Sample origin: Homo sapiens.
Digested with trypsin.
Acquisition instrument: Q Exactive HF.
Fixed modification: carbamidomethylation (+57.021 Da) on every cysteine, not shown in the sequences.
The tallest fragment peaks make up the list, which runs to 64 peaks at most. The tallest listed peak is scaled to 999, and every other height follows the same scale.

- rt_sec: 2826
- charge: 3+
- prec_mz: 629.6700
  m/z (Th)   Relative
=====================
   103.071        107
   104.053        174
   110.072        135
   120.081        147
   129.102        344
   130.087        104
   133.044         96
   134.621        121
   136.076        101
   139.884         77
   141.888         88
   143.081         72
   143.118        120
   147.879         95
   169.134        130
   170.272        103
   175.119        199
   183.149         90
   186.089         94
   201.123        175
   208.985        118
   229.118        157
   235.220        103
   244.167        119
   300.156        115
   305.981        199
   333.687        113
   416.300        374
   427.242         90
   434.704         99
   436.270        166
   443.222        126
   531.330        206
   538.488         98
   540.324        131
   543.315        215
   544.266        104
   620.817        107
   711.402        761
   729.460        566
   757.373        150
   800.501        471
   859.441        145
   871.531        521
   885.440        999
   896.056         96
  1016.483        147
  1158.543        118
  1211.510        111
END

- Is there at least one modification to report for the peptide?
  None.

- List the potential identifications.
  1) RAAQLCGAGMAAVVDKIR, highly likely

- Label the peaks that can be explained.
  y1 (175.119), y3 (416.300), y4 (531.330), y6 (729.460), y7 (800.501), y8 (871.531), y8^2 (436.270), b4 (427.242), b5 (540.324), b7 (757.373), b9 (885.440), b9^2 (443.222), b10 (1016.483), b11^2 (544.266), b12 (1158.543), b9-NH3^2 (434.704), AA internal (143.081), GAG internal (186.089), imm M (104.053), imm C(cam) (133.044)

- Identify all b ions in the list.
  b4, b5, b7, b9, b10, b11 and b12.